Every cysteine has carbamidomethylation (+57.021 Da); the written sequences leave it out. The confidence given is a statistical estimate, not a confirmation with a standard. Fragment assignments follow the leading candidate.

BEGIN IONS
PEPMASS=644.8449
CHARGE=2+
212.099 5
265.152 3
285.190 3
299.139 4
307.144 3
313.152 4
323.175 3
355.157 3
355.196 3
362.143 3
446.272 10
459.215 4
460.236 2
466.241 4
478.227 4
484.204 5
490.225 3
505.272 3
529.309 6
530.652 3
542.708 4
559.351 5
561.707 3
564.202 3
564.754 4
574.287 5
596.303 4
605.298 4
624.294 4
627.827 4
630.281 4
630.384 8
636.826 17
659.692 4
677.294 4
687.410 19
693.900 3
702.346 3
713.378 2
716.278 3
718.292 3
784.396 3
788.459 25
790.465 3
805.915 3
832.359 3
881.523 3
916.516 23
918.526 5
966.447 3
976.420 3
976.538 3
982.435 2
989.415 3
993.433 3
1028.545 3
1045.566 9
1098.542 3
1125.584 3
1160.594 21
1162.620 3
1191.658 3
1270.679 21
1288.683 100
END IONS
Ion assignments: precursor 1288.683, y8 788.459, y9 916.516, y11 1160.594, y7 687.410, y4 446.272, y10 1045.566, y6 630.384, y5 559.351, b4-NH3 484.204, y10-NH3 1028.545, b3-H2O 355.157
Best candidate: KDEQTGAITVAR
Est. probability: 0.99
PTMs: none; Chemical formula: C53H93N17O20; Error: -2.4 ppm; Matched intensity: 53%; Backbone bonds with an ion: 8 of 11; Species: Mus musculus; Residues the ladder does not order: T9-R12

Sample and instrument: The sample was sourced from Mus musculus. The sample: material: sperm from caudal epididymis; time: 8 weeks old; multiplexed genotypes: Tmem232 knockout and wild type. The enzyme used for digestion was trypsin. Instrument for these spectra: timsTOF Pro. Fragment peaks have been charge-reduced to 1+ wherever their charge could be determined.